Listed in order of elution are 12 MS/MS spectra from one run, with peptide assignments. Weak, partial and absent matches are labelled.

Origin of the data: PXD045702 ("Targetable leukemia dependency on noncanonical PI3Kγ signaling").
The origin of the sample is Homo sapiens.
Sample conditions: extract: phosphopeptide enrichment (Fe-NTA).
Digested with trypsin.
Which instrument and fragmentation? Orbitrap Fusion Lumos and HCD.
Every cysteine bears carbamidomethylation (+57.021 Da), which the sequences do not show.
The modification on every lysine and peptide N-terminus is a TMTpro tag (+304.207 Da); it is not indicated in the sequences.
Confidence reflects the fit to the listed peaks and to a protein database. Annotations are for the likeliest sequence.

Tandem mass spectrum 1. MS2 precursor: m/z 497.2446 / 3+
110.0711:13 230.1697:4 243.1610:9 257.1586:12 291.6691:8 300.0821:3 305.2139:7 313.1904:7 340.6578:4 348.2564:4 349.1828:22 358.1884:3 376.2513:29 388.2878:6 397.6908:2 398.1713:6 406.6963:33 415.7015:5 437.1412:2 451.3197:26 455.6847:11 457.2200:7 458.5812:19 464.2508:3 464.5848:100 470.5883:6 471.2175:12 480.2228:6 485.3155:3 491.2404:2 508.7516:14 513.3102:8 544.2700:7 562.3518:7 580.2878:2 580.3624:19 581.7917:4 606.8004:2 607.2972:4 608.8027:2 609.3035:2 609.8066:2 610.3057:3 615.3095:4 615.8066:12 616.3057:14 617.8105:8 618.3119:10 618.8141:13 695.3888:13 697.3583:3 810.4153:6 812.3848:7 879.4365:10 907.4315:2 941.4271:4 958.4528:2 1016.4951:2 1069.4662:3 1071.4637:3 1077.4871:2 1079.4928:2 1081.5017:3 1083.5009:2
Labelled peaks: imm. H = 110.07 | b2^2 = 257.16 | b3-H3PO4^2 = 291.67 | tag ion = 305.21 | b3^2 = 340.66 | a1 = 348.26 | b4-H3PO4^2 = 349.18 | b1 = 376.25 | b4^2 = 398.17 | b5-H3PO4^2 = 406.70 | y1 = 451.32 | b5^2 = 455.68 | precursor-H3PO4^3 = 464.58 | b6-H3PO4^2 = 471.22 | a2 = 485.32 | precursor-H2O^3 = 491.24 | y6-H3PO4^2 = 508.75 | b2 = 513.31 | y2-H2O = 562.35 | y2 = 580.36 | y3 = 695.39 | b4-H3PO4 = 697.36 | y4 = 810.42 | b5-H3PO4 = 812.38 | y5-H3PO4 = 879.44 | b6-H3PO4 = 941.43 | y6-H3PO4 = 1016.50
Assignment: AHS[Phospho]DDEK (prob. 99%)
Error: +0.9 ppm | Share of listed intensity explained: 67% | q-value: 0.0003 | Measured neutral mass: 1488.712 Da | Residues the ladder does not order: none

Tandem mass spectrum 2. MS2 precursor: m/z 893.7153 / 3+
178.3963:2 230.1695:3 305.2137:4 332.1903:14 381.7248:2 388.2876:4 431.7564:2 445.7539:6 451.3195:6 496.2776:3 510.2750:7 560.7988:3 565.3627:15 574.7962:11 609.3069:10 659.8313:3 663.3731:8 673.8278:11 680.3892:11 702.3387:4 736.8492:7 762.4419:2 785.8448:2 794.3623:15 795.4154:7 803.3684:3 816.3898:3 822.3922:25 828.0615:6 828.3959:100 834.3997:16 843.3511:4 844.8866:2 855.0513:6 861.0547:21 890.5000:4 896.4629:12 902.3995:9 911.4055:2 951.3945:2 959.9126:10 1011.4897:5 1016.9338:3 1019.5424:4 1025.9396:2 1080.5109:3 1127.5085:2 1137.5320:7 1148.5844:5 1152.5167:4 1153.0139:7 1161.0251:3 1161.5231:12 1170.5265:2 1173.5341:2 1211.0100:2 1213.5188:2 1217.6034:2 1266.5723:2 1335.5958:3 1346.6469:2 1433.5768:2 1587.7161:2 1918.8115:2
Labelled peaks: tag ion = 305.21 | b3^2 = 332.19 | b4^2 = 381.72 | b5^2 = 445.75 | y1 = 451.32 | b6^2 = 510.28 | y2 = 565.36 | b7^2 = 574.80 | b8-H3PO4^2 = 609.31 | b3 = 663.37 | b9-H3PO4^2 = 673.83 | y3 = 680.39 | b10-H3PO4^2 = 702.34 | b4 = 762.44 | b11-H3PO4^2 = 785.84 | y4 = 795.42 | b12-H3PO4^2 = 843.35 | precursor-H3PO4^3 = 861.05 | b5 = 890.50 | y5 = 896.46 | b14-H3PO4^2 = 951.39 | y6 = 1011.49 | b6 = 1019.54 | y7-H3PO4 = 1080.51 | y8-H3PO4 = 1137.53 | b7 = 1148.58 | b8-H3PO4 = 1217.60 | y9-H3PO4 = 1266.57 | b9-H3PO4 = 1346.65 | y10-H3PO4 = 1433.58
Assignment: RSDVQEES[Phospho]EGS[Phospho]DTDDNK (prob. 99%)
Error: -0.1 ppm | Share of listed intensity explained: 42% | Measured neutral mass: 2678.124 Da | Residues the ladder does not order: R1-D3, S8-S11

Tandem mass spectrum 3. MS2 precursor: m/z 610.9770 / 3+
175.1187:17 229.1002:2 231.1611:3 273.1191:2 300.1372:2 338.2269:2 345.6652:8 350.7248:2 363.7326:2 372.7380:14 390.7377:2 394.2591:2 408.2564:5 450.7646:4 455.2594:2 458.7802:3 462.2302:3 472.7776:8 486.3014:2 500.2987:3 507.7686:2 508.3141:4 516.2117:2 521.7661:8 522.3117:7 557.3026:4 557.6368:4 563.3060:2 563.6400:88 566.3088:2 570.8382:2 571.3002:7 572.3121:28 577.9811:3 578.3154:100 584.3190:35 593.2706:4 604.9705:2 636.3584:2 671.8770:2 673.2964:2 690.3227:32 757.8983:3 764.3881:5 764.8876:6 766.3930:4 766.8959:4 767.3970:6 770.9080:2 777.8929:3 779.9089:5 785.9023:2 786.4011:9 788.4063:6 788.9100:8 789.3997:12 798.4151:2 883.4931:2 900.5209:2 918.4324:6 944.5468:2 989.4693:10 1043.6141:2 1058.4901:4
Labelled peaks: y1 = 175.12 | PM internal = 229.10 | b1^2 = 231.16 | y2-NH3 = 273.12 | PMA internal = 300.14 | b3^2 = 338.23 | y6^2 = 345.67 | b4-H3PO4^2 = 372.74 | b5-H3PO4^2 = 408.26 | y4 = 462.23 | b6-H3PO4^2 = 472.78 | PMATD internal = 516.21 | b6^2 = 521.77 | b7-H3PO4^2 = 522.31 | b8-H3PO4^2 = 570.84 | b7^2 = 571.30 | precursor-H3PO4^3 = 578.32 | y5 = 593.27 | precursor-H2O^3 = 604.97 | b9-H3PO4^2 = 636.36 | b10-H3PO4^2 = 671.88 | y6-NH3 = 673.30 | y6 = 690.32 | b12-H3PO4^2 = 779.91 | y8 = 918.43 | b6-H3PO4 = 944.55 | y9 = 989.47 | b7-H3PO4 = 1043.61 | y10-H3PO4 = 1058.49
Assignment: RLTS[Phospho]AEVPMATDR (prob. 98%)
Error: +3.3 ppm | Share of listed intensity explained: 50% | Measured neutral mass: 1829.909 Da | Residues the ladder does not order: L2-T3, A10-D12

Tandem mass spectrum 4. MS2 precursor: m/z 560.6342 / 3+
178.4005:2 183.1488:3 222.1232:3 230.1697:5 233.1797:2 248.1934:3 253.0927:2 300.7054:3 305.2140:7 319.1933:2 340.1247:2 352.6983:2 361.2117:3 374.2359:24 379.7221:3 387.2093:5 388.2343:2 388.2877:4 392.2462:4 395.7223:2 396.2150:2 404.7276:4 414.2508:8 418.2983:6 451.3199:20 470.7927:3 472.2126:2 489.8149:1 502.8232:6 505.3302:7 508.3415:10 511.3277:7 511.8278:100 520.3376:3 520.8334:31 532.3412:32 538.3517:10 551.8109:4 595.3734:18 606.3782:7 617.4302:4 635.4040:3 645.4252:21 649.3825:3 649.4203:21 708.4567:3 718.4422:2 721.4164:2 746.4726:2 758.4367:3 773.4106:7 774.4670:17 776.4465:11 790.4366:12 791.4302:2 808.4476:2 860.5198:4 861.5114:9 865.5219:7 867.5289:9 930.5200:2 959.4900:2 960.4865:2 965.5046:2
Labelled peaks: tag ion = 305.21 | y4-H3PO4^2 = 361.21 | y5-H3PO4^2 = 404.73 | b1 = 418.30 | y1 = 451.32 | y2-H2O = 520.34 | b2 = 532.34 | y2 = 538.35 | a3 = 617.43 | b3 = 645.43 | y4-H3PO4 = 721.42 | a4 = 746.47 | b4 = 774.47 | y5-H3PO4 = 808.45 | b6-H3PO4 = 930.52
Assignment: LNLESS[Phospho]NSK (prob. 90%)
Error: +1.2 ppm | Share of listed intensity explained: 26% | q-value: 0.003 | Measured neutral mass: 1678.881 Da | Residues the ladder does not order: S5-N7

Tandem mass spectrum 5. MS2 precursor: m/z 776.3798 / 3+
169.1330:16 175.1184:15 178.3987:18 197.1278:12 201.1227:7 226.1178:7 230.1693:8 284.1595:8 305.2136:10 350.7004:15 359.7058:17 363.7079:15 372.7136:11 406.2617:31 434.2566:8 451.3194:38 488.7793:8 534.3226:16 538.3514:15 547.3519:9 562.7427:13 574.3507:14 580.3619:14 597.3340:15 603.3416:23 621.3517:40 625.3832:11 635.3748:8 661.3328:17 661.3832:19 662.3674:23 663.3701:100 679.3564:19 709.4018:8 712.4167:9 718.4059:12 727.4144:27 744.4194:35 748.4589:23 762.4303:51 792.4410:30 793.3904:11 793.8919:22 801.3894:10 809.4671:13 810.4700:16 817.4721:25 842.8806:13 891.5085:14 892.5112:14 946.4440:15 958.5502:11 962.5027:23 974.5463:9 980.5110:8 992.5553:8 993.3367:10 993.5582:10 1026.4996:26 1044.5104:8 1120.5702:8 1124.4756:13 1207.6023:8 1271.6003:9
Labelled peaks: y1 = 175.12 | PVS internal = 284.16 | tag ion = 305.21 | b1 = 406.26 | y9^2 = 562.74 | b3 = 574.35 | y5-CH4SO = 597.33 | y5 = 661.33 | b4 = 661.38 | b5-H2O = 744.42 | b5 = 762.43 | y7-H3PO4 = 801.39 | b7 = 958.55 | y9-H3PO4 = 1026.50 | y9 = 1124.48 | y12-H3PO4 = 1271.60
Assignment: TPASTPVSGTPQAS[Phospho]PM[Oxidation]IER (prob. 99%)
Error: -1.1 ppm | Share of listed intensity explained: 27% | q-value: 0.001 | Measured neutral mass: 2326.118 Da | Residues the ladder does not order: P2-A3, P6-V7, S8-T10, P11-S14, P15-E18

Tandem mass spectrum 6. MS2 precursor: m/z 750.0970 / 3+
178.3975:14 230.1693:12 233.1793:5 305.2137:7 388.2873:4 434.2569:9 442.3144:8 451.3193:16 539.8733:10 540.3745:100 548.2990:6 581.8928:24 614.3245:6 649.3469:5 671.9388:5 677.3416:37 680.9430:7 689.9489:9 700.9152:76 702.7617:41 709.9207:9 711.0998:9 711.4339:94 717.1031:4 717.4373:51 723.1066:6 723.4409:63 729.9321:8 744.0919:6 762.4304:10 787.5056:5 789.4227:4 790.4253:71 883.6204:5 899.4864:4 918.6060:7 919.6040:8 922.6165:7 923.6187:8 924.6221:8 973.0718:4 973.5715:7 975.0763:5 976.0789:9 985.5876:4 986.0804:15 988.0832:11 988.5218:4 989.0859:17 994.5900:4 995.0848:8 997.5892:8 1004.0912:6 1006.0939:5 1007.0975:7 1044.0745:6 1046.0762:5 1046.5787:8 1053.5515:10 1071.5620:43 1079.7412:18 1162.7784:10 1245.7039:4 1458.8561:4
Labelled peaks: tag ion = 305.21 | b1 = 434.26 | y2^2 = 442.31 | y1 = 451.32 | y4^2 = 540.37 | b2 = 548.30 | y5-H3PO4^2 = 581.89 | a3 = 649.35 | b3 = 677.34 | y7-H3PO4^2 = 680.94 | precursor-H3PO4^3 = 717.44 | y7^2 = 729.93 | precursor-H2O^3 = 744.09 | a4 = 762.43 | b4 = 790.43 | y2 = 883.62 | b10^2 = 899.49 | b6 = 988.52 | b7-H3PO4 = 1071.56 | y4 = 1079.74 | y5-H3PO4 = 1162.78 | y7 = 1458.86
Assignment: ENELPTT[Phospho]PVKK (prob. 99%)
Error: -0.3 ppm | Share of listed intensity explained: 45% | Measured neutral mass: 2247.269 Da | Residues the ladder does not order: P5-T6, P8-V9

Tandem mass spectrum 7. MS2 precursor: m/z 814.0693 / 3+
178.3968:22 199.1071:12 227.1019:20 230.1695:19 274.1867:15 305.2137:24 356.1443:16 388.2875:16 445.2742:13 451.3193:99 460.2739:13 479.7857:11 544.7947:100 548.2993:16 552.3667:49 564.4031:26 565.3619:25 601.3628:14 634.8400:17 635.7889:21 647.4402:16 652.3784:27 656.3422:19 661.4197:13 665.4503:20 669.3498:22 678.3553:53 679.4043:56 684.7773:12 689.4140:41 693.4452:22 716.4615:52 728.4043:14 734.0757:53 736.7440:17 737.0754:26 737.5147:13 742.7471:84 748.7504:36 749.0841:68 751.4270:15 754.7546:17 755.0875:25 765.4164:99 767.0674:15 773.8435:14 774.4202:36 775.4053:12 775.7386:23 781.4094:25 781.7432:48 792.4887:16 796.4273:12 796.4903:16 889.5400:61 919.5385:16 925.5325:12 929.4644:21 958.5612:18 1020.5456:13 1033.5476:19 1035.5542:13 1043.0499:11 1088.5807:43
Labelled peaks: tag ion = 305.21 | y5^2 = 445.27 | y1 = 451.32 | y6-H3PO4^2 = 479.79 | b7-H3PO4^2 = 544.79 | y2 = 565.36 | y3 = 679.40 | precursor-H3PO4^3 = 781.41 | precursor-H3PO4^3 13C = 781.74 | y4 = 792.49 | y5 = 889.54 | y6-H3PO4 = 958.56 | b7-H3PO4 = 1088.58
Assignment: RTCPSLS[Phospho]PTS[Phospho]PLNNK (prob. 95%)
Error: -0.8 ppm | Share of listed intensity explained: 30% | Measured neutral mass: 2439.186 Da | Residues the ladder does not order: R1-S10

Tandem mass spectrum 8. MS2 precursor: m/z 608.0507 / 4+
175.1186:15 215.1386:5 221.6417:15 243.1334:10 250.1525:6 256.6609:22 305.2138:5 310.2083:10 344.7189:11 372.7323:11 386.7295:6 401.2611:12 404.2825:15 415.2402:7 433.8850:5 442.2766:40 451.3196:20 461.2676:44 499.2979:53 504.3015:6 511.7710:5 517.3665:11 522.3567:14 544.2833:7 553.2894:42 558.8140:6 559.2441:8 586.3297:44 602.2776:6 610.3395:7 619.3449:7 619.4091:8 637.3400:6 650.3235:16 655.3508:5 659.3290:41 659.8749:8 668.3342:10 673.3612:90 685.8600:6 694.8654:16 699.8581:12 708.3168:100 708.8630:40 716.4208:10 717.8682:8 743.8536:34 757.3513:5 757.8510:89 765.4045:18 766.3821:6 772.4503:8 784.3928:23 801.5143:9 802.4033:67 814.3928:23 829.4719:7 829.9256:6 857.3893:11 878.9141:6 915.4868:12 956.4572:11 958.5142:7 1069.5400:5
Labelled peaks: y1 = 175.12 | LE-CO internal = 215.14 | y4^2 = 221.64 | LE internal = 243.13 | y5^2 = 250.15 | tag ion = 305.21 | y4 = 442.28 | b2-H3PO4 = 461.27 | y5 = 499.30 | b6^2 = 511.77 | b7-H3PO4^2 = 553.29 | b2 = 559.24 | y6 = 586.33 | b7^2 = 602.28 | y7-H2O = 655.35 | b9-H3PO4^2 = 659.33 | y7 = 673.36 | b9^2 = 708.32 | b10-H3PO4^2 = 708.86 | b10^2 = 757.85 | b11-H3PO4^2 = 765.40 | y8-H2O = 784.39 | y8 = 802.40 | b11^2 = 814.39 | b12-H3PO4^2 = 829.93 | b12^2 = 878.91 | y9 = 915.49
Assignment: SS[Phospho]PPLRT[Phospho]PDVLESSGPAVR (prob. 85%) or S[Phospho]SPPLRT[Phospho]PDVLESSGPAVR (prob. 15%)
These differ only in where the modification sits.
Error: +0.5 ppm | Share of listed intensity explained: 68% | Measured neutral mass: 2428.174 Da | Residues the ladder does not order: S1-S2, P3-R6, P8-D9, P16-V18

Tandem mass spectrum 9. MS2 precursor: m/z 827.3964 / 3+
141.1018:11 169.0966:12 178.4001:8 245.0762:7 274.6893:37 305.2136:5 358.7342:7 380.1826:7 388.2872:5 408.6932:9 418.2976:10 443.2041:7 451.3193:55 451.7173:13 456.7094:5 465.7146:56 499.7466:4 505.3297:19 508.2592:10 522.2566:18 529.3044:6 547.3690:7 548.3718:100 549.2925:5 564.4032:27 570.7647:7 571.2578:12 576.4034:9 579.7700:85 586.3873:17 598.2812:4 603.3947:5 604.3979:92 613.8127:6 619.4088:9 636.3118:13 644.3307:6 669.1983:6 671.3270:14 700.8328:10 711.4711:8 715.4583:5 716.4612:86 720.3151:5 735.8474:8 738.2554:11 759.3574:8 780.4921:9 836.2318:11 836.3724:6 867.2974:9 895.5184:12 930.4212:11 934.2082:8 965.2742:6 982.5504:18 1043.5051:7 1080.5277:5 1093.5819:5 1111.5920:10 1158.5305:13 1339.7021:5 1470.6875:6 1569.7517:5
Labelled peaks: tag ion = 305.21 | b4^2 = 380.18 | b5^2 = 408.69 | y1 = 451.32 | b6-H2O^2 = 456.71 | b6^2 = 465.71 | b7^2 = 522.26 | b2 = 529.30 | y2 = 564.40 | b8-H2O^2 = 570.76 | b8-NH3^2 = 571.26 | b8^2 = 579.77 | b9^2 = 636.31 | b3 = 644.33 | b10^2 = 700.83 | y3 = 711.47 | b4 = 759.36 | y4-H3PO4 = 780.49 | b13-H3PO4^2 = 836.37 | y5-H3PO4 = 895.52 | b6 = 930.42 | y6-H3PO4 = 982.55 | b7 = 1043.51 | y6 = 1080.53 | y7-H3PO4 = 1111.59 | b8 = 1158.53 | y9-H3PO4 = 1339.70
Assignment: SHDDGNIDLESDS[Phospho]FLK (prob. 98%)
Error: -3.7 ppm | Share of listed intensity explained: 42% | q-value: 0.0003 | Measured neutral mass: 2479.167 Da | Residues the ladder does not order: S1-H2, S11-S13

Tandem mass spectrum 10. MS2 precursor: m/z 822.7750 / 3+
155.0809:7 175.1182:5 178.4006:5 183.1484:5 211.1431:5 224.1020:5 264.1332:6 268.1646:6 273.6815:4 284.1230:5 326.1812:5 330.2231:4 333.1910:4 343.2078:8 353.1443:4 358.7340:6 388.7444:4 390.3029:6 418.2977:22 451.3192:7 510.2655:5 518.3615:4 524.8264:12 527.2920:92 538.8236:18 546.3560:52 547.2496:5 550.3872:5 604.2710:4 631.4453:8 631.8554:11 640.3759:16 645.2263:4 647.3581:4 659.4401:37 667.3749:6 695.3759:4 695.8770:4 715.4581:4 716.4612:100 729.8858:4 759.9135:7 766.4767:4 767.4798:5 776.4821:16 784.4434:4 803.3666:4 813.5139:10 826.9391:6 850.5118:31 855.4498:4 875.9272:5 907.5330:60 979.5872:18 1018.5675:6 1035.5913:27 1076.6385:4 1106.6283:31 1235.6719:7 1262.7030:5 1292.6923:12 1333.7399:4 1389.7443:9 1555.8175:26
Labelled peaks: GP internal = 155.08 | y1 = 175.12 | PL-CO internal = 183.15 | PL internal = 211.14 | IGP internal = 268.16 | PGE internal = 284.12 | y3-NH3 = 326.18 | y3 = 343.21 | a1 = 390.30 | b1 = 418.30 | y5-NH3 = 510.27 | a2 = 518.36 | y5 = 527.29 | b2 = 546.36 | a3 = 631.45 | y6 = 640.38 | PPS[Phospho]PGE internal = 645.23 | b3 = 659.44 | y14^2 = 695.38 | y14^2 13C = 695.88 | b4 = 716.46 | y15-H3PO4^2 = 729.89 | b5 = 813.51 | y17-H3PO4^2 = 826.94 | y8 = 850.51 | y18-H3PO4^2 = 855.45 | y17^2 = 875.93 | y9 = 907.53 | b7-H3PO4 = 979.59 | y10-NH3 = 1018.57 | y10 = 1035.59 | b8-H3PO4 = 1076.64 | y11 = 1106.63 | y12 = 1235.67 | b10-H3PO4 = 1262.70 | y13 = 1292.69 | b11-H3PO4 = 1333.74 | y14 = 1389.74 | y16-H3PO4 = 1555.82
Assignment: LQIGPPS[Phospho]PGEAQGPLLPSPAR (prob. 99%)
Error: +1.1 ppm | Share of listed intensity explained: 81% | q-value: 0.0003 | Measured neutral mass: 2465.303 Da | Residues the ladder does not order: P6-S7, P14-L15, P17-S18, P19-A20

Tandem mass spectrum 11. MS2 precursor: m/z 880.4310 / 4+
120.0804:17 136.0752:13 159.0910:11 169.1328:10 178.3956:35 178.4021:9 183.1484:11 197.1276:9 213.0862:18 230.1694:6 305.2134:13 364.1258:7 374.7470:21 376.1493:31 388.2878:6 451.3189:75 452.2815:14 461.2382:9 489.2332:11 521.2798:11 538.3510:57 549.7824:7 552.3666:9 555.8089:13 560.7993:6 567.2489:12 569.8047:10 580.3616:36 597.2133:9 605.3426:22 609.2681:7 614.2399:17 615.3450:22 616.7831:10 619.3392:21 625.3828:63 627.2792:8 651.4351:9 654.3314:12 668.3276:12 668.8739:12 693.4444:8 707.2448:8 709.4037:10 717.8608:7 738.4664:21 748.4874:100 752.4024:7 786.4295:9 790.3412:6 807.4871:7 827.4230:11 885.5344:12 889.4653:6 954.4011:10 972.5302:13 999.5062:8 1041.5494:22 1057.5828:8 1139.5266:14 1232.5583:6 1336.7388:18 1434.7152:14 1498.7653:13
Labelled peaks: imm. F = 120.08 | imm. Y = 136.08 | tag ion = 305.21 | VS[Phospho]P internal = 364.13 | PDY internal = 376.15 | y1 = 451.32 | PDYL internal = 489.23 | y2 = 538.35 | PTENGD internal = 614.24 | y3 = 625.38 | b3 = 668.33 | y4 = 738.47 | b5-H3PO4 = 786.43 | y5 = 885.53 | b7-H3PO4 = 972.53 | y7 = 1057.58 | b8-H3PO4 = 1139.53 | b11-H3PO4 = 1434.72 | y11 = 1498.77
Assignment: S[Phospho]PVSESVS[Phospho]PVVPDYLPTENGDFLSSK (prob. 50%) or SPVS[Phospho]ESVS[Phospho]PVVPDYLPTENGDFLSSK (prob. 25%) or SPVSES[Phospho]VS[Phospho]PVVPDYLPTENGDFLSSK (prob. 10%) or none of these (prob. 15%)
These differ only in where the modification sits.
Measured neutral mass: 3517.695 Da

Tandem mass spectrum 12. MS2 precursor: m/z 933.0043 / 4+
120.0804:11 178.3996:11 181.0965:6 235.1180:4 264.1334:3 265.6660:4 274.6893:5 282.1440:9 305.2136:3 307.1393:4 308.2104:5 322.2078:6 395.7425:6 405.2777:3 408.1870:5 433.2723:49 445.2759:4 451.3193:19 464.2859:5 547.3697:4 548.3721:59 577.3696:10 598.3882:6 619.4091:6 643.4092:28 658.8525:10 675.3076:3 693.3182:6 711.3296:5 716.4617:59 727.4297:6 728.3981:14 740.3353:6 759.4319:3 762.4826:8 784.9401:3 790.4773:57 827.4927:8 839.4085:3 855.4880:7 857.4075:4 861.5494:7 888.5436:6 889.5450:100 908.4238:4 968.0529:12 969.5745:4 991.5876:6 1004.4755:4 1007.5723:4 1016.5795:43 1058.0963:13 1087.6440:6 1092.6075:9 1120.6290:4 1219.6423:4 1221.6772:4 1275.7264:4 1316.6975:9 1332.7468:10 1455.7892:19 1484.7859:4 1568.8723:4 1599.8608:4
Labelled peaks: imm. F = 120.08 | PH internal = 235.12 | y2^2 = 274.69 | tag ion = 305.21 | a1 = 405.28 | b1 = 433.27 | y1 = 451.32 | PPGLV internal = 464.29 | y2 = 548.37 | PPGLVL internal = 577.37 | y3 = 619.41 | b3 = 643.41 | y4 = 716.46 | y10^2 = 728.40 | PHTEFQ internal = 740.34 | a4 = 762.48 | y11^2 = 784.94 | b4 = 790.48 | y5-NH3 = 827.49 | a5 = 861.55 | b5 = 889.55 | y15^2 = 968.05 | b6-NH3 = 969.57 | y6 = 991.59 | y16-H2O^2 = 1007.57 | y16^2 = 1016.58 | y17-H3PO4^2 = 1058.10 | b7 = 1087.64 | y7 = 1120.63 | y8 = 1221.68 | b9 = 1275.73 | b10 = 1332.75 | y10 = 1455.79 | y11 = 1568.87 | b13-H3PO4 = 1599.86
Assignment: QPLFVPTTSGPST[Phospho]PPGLVLPHTEFQPAPK (prob. 90%) or QPLFVPTTSGPS[Phospho]TPPGLVLPHTEFQPAPK (prob. 10%)
These differ only in where the modification sits.
Error: +0.1 ppm | Share of listed intensity explained: 79% | Measured neutral mass: 3727.988 Da | Residues the ladder does not order: P2-L3, P6-T7, T8-S9, P11-T13, P15-V18, P20-H21, F24-Q25